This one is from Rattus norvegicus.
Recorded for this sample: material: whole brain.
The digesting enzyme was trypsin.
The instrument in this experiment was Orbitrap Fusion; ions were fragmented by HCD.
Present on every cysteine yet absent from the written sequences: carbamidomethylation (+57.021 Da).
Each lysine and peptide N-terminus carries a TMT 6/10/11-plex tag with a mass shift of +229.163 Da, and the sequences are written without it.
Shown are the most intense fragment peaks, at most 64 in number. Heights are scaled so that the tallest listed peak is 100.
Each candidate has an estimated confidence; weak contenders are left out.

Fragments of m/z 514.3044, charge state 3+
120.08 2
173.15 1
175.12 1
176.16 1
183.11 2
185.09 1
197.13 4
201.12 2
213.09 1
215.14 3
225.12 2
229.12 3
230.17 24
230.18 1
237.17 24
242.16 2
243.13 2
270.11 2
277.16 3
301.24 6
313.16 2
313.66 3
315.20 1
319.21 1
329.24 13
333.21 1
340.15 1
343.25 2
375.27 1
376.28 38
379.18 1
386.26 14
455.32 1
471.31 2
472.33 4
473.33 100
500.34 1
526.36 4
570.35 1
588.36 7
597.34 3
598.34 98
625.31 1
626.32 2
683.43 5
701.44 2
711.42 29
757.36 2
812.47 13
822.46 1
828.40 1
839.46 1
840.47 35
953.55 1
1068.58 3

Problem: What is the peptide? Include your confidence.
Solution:
  VGPDLELDPK (confidence 0.99)

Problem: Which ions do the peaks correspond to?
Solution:
376.28 y1+
473.33 y2+
237.17 y2++
588.36 y3+
701.44 y4+
329.24 b1+
386.26 b2+
598.34 b4+
711.42 b5+
840.47 b6+
953.55 b7+
1068.58 b8+
570.35 y3-H2O+
683.43 y4-H2O+
812.47 y5-H2O+
822.46 b6-H2O+
301.24 a1+
455.32 a3+
185.09 int(PD-CO)
201.12 int(DL-CO)
213.09 int(PD)
215.14 int(LE-CO)
225.12 int(LE-H2O)
229.12 int(DL)
243.13 int(LE)
270.11 int(GPD)
230.17 cleaved tag

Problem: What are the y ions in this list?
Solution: y1, y2, y3 and y4.

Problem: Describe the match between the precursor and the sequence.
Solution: theoretical_mz=514.3044; error=0.0 ppm.

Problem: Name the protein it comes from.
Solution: Tankyrase 1 binding protein 1 (Tnks1bp1, D3ZF26), residues 1345 to 1354.

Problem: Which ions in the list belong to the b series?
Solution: b1, b2, b4, b5, b6, b7 and b8.